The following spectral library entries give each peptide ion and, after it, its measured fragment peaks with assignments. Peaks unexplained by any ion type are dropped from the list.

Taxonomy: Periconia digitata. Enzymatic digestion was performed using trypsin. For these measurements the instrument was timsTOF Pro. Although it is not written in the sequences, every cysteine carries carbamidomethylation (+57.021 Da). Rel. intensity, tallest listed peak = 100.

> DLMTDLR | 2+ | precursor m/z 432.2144
229.12[1] b2
288.20[19] y2
403.23[7] y3
504.27[40] y4
617.30[9] y5-H2O
635.31[100] y5
Confidence: 0.98